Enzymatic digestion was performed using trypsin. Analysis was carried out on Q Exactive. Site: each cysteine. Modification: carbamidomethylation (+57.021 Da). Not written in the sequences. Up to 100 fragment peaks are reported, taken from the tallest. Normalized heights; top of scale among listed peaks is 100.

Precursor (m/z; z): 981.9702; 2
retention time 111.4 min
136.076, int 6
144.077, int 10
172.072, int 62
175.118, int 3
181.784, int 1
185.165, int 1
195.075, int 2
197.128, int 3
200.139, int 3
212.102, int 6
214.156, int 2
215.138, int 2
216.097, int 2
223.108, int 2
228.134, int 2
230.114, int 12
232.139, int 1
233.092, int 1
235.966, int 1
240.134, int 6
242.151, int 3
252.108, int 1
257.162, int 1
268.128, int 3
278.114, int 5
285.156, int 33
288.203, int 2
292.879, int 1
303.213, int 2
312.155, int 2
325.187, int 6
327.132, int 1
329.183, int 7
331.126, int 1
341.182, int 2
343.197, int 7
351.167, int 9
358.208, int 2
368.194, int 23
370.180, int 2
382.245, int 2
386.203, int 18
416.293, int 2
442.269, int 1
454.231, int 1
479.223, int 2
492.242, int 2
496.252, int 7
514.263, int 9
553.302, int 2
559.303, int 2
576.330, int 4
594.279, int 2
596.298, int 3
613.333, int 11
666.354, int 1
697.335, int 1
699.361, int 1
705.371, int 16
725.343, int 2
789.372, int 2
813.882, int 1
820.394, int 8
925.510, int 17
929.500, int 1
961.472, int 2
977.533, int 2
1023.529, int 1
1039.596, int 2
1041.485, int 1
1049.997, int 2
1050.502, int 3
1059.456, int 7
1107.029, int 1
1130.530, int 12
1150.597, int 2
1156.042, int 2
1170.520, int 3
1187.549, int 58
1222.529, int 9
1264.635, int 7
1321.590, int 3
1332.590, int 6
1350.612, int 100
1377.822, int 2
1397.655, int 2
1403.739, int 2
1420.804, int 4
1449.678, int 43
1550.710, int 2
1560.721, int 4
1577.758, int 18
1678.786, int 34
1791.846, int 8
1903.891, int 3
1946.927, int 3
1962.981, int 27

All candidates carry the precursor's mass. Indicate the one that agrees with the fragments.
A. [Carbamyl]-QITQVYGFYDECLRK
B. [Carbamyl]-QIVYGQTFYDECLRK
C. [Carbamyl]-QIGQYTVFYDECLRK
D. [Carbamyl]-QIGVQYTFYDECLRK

(A)

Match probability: 0.90
Peak annotations: {"y2": 303.213, "y3": 416.293, "y4": 576.330, "y5": 705.371, "y6": 820.394, "y8": 1130.530, "y9": 1187.549, "y9++": 594.279, "y10": 1350.612, "y11": 1449.678, "y11++": 725.343, "y12": 1577.758, "y12++": 789.372, "y13": 1678.786, "b1": 172.072, "b2": 285.156, "b3": 386.203, "b4": 514.263, "b5": 613.333, "y4-NH3": 559.303, "y9-NH3": 1170.520, "y10-H2O": 1332.590, "y12-NH3": 1560.721, "b2-NH3": 268.128, "b3-H2O": 368.194, "b4-H2O": 496.252, "b5-NH3": 596.298, "a1": 144.077, "a2": 257.162, "a3": 358.208, "int IT-H2O": 197.128, "int QV-CO": 200.139, "int TQ-H2O": 212.102, "int IT": 215.138, "int QV": 228.134, "int TQ": 230.114, "int ITQ-H2O": 325.187, "int TQV": 329.183, "int ITQ": 343.197, "int ITQV": 442.269, "int TQVY": 492.242, "immonium Y": 136.076}